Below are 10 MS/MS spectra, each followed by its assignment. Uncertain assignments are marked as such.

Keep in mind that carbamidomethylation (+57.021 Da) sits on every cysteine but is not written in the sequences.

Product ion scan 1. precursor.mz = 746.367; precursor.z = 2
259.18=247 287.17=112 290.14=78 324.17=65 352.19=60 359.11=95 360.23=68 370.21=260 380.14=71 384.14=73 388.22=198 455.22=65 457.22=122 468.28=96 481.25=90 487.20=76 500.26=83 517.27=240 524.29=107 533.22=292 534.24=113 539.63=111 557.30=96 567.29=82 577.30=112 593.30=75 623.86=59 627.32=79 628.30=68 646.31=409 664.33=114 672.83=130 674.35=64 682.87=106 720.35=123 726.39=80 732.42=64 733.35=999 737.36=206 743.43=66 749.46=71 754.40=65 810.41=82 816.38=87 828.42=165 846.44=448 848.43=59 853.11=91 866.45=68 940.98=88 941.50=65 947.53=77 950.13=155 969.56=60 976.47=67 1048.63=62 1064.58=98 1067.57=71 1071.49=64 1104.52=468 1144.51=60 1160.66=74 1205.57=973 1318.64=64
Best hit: [Delta:H(2)C(2)]-FLTEELSLDQDR, probability 0.90
Residues whose order the peaks leave open: D9-Q10, D11-R12
Assigned peaks:
- a2, 259.18
- y2, 290.14
- a3, 360.23
- b3-H2O, 370.21
- b3, 388.22
- b4, 517.27
- y4, 533.22
- b5-H2O, 628.30
- b5, 646.31
- y6, 733.35
- prec-H2O^2, 737.36
- b7-H2O, 828.42
- b7, 846.44
- b8-H2O, 941.50
- y9, 1104.52
- y10, 1205.57
- y11, 1318.64

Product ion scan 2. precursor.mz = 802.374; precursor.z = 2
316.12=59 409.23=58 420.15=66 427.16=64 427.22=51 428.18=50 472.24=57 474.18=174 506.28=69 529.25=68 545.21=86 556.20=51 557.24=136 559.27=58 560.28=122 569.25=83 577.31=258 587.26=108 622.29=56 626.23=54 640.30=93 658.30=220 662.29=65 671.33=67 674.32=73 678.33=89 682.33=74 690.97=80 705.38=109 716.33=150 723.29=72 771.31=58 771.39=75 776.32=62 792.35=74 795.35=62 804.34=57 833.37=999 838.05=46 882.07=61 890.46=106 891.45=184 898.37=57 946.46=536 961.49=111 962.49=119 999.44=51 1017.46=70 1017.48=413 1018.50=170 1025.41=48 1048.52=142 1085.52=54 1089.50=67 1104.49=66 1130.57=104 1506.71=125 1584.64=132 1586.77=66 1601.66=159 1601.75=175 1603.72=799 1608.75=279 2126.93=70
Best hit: TEQDLALGTDAEGQR, probability 0.85; else another sequence or form, probability 0.15
Residues whose order the peaks leave open: T1-D4, G8-D10, A11-R15
Assigned peaks:
- b4, 474.18
- a5, 559.27
- y5, 560.28
- b5-H2O, 569.25
- b5, 587.26
- b6-H2O, 640.30
- b6, 658.30
- y13-H2O^2, 678.33
- b7, 771.39
- y8, 833.37
- y9, 946.46
- y10, 1017.48
- y11, 1130.57

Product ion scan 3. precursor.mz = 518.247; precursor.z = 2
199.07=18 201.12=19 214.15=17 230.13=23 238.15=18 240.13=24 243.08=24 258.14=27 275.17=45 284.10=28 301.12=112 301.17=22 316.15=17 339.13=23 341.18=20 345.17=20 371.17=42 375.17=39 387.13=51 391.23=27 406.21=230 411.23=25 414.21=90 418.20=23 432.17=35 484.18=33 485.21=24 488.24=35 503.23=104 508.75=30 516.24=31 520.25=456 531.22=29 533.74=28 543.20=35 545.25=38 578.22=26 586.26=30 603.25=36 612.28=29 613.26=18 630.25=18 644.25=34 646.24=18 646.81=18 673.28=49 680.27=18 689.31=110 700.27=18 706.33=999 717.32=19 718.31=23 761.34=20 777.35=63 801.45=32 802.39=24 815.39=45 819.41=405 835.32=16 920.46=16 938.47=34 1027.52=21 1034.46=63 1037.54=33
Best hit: DTLWNMQK, probability 0.99
Residues whose order the peaks leave open: Q7-K8
Assigned peaks:
- y2-NH3, 258.14
- y2, 275.17
- y3, 406.21
- int. LWN, 414.21
- int. WNM, 432.17
- y4-NH3, 503.23
- b4, 516.24
- y4, 520.25
- int. LWNM, 545.25
- b5-H2O, 612.28
- b5-NH3, 613.26
- y5-NH3, 689.31
- y5, 706.33
- b6, 761.34
- y6-NH3, 802.39
- y6, 819.41
- y7, 920.46

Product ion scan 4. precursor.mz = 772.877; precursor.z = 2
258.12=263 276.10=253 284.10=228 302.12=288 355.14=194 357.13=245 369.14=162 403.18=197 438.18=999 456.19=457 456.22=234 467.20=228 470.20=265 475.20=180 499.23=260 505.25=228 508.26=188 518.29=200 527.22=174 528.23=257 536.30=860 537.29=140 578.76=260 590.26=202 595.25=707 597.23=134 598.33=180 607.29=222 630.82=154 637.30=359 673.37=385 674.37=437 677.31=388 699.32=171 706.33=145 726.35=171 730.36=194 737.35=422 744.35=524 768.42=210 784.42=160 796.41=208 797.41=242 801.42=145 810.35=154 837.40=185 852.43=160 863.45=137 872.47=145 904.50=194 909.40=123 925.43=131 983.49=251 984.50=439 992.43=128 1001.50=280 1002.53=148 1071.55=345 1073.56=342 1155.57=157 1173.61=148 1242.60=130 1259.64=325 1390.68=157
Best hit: [Delta:H(2)C(2)]-AGMSTAQAQHFLEK, probability 0.50; else another sequence or form, probability 0.50
Assigned peaks:
- a3, 258.12
- b4-H2O, 355.14
- b5-H2O, 456.19
- y4-H2O, 518.29
- b6-H2O, 527.22
- y4, 536.30
- b11^2, 578.76
- y5, 673.37
- b8, 744.35
- y6, 801.42
- y7, 872.47
- y8-NH3, 983.49
- b10-NH3, 992.43
- y9, 1071.55
- y10-NH3, 1155.57
- y11-NH3, 1242.60
- y11, 1259.64
- y12, 1390.68

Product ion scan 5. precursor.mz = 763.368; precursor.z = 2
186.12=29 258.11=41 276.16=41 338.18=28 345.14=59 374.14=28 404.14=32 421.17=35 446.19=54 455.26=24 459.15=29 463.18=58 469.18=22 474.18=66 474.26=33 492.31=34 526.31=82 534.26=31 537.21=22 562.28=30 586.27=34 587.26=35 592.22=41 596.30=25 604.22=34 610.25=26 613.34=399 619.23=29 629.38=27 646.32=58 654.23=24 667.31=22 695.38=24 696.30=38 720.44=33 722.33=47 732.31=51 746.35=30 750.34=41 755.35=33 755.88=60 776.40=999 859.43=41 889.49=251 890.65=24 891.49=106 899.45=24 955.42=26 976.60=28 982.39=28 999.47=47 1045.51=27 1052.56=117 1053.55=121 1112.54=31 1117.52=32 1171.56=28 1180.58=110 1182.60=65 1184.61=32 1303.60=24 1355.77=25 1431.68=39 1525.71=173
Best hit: TDQEYIYSIHTR, probability 0.99
Residues whose order the peaks leave open: T1-Q3, I9-H10, T11-R12
Assigned peaks:
- int. QE, 258.11
- y2, 276.16
- int. SIH, 338.18
- b3, 345.14
- int. QEY, 421.17
- a4, 446.19
- b4, 474.18
- y4, 526.31
- y5-NH3, 596.30
- y5, 613.34
- b5-H2O, 619.23
- y10-H2O^2, 646.32
- b11-H2O^2, 667.31
- a6, 722.33
- b6-H2O, 732.31
- b6, 750.34
- y6, 776.40
- y7, 889.49
- y8, 1052.56
- prec, 1525.71

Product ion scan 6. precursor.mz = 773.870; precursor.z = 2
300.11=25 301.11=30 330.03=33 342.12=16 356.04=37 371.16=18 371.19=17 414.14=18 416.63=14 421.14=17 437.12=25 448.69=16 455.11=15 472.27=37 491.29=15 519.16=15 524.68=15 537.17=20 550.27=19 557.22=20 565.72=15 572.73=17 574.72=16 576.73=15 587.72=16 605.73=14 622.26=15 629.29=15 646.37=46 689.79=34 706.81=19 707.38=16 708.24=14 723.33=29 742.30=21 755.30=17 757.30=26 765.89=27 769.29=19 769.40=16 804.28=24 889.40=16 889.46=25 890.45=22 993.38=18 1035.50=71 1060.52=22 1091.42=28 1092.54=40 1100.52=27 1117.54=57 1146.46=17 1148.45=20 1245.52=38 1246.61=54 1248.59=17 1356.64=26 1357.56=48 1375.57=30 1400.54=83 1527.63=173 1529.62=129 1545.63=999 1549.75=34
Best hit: TAQEGGNNEGVETIK, probability 0.90
Residues whose order the peaks leave open: A2-E4, G6-N7, N8-E9, G10-K15
Assigned peaks:
- y4-H2O, 472.27
- y11-H2O^2, 550.27
- y6, 646.37
- y14^2, 723.33
- b8-NH3, 755.30
- y8, 889.46
- y10, 1060.52
- y11-NH3, 1100.52
- y11, 1117.54
- y13-H2O, 1356.64

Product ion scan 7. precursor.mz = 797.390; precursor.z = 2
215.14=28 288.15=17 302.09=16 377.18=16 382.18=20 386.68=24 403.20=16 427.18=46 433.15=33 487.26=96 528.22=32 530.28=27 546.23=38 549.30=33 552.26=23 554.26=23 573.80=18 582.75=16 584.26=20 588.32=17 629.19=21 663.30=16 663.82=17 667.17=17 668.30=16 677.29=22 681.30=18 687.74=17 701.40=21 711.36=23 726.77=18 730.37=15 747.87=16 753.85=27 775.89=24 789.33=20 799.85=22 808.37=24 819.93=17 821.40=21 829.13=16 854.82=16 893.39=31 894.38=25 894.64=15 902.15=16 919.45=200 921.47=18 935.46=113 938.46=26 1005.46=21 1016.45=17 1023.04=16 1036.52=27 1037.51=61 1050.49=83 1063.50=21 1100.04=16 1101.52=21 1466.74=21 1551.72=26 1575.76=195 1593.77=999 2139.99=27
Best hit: ELDSITPDITPGWK with a sodium ion in place of a proton (+21.982 Da); the site is not settled, probability 0.40; else another sequence or form, probability 0.60
Assigned peaks:
- a2, 215.14
- b4-H2O, 427.18
- y4, 487.26
- y5, 588.32
- y6, 701.40
- b8, 893.39
- y8, 935.46
- y9, 1036.52
- prec, 1593.77

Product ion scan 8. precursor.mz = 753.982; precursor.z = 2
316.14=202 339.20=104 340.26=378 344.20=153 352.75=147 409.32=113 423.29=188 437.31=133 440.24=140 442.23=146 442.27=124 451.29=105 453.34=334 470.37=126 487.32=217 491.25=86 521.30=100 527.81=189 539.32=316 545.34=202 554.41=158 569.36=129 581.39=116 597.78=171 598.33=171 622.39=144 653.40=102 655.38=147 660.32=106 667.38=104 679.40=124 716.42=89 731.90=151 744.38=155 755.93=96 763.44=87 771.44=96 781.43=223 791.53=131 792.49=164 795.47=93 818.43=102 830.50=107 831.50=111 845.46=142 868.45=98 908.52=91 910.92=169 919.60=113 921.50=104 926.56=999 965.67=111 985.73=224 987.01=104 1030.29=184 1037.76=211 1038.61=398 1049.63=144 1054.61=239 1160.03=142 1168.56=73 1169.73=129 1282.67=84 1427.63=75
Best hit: LLLLQPLQTVIQK, probability 0.99
Residues whose order the peaks leave open: P6-L7, V10-K13
Assigned peaks:
- int. LQP, 339.20
- b3, 340.26
- int. PLQT, 440.24
- b4, 453.34
- y4, 487.32
- y9^2, 527.81
- b5, 581.39
- y6, 716.42
- b7, 791.53
- b8, 919.60
- y8, 926.56
- y9, 1054.61

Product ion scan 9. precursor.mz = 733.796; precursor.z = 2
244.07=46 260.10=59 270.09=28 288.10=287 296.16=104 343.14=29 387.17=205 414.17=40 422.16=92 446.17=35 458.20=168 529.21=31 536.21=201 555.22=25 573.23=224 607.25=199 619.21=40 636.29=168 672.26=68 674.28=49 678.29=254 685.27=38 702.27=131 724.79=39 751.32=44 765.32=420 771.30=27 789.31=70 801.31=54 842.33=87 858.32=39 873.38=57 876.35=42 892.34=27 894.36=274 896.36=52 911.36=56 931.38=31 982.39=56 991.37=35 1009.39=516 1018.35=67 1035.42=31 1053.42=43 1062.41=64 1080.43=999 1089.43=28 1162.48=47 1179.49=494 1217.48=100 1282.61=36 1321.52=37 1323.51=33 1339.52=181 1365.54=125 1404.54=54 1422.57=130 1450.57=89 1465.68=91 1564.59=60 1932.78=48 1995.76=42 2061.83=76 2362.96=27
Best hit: [Delta:H(2)C(2)]-TCVADESAANCDK, probability 0.90
Residues whose order the peaks leave open: C11-K13
Assigned peaks:
- a2, 260.10
- b2-H2O, 270.09
- b2, 288.10
- b3, 387.17
- y3, 422.16
- int. CVAD, 446.17
- b4, 458.20
- y4, 536.21
- b5-H2O, 555.22
- b5, 573.23
- y5, 607.25
- a6, 674.28
- y6, 678.29
- b6, 702.27
- prec-H2O^2, 724.79
- y7, 765.32
- b7-H2O, 771.30
- b7, 789.31
- b8-H2O, 842.33
- y8-H2O, 876.35
- y8, 894.36
- b9, 931.38
- y9-H2O, 991.37
- y9, 1009.39
- y10-H2O, 1062.41
- y10, 1080.43
- y11-NH3, 1162.48
- y11, 1179.49
- y12-H2O, 1321.52
- y12, 1339.52

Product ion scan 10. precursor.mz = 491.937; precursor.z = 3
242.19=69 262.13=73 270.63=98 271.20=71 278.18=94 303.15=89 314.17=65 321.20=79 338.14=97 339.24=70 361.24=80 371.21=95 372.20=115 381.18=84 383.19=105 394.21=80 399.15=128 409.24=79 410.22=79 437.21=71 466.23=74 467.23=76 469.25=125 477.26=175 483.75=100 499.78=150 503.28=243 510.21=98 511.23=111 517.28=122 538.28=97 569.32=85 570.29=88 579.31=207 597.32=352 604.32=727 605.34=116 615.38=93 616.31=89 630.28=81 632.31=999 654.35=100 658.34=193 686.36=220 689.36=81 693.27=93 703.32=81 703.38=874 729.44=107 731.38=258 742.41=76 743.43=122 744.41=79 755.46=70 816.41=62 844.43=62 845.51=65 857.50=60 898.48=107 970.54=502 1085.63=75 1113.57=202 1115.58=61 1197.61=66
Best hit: SQRPYVLT[Dehydrated]ADTLK, probability 0.70; else SQRPYVLTAD[Dehydrated]TLK, probability 0.15; else another sequence or form, probability 0.15
The fragments leave the site open.
Assigned peaks for the first candidate:
- y2-H2O, 242.19
- y3, 361.24
- b3, 372.20
- int. LT[Dehydrated]AD, 383.19
- b4, 469.25
- b9^2, 499.78
- y9^2, 503.28
- a5, 604.32
- b5, 632.31
- a6, 703.38
- b6, 731.38
- y7, 743.43
- b10, 1113.57
- b11-NH3, 1197.61

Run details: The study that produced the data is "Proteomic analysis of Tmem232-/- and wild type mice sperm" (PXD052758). Biological source: Mus musculus. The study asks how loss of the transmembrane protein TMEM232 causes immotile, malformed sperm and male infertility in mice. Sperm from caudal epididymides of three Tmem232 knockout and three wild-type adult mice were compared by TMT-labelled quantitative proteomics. Digested with trypsin. Source instrument: timsTOF Pro. Peaks come from MaxQuant's processed lists, in which most multiply charged fragments are given as 1+.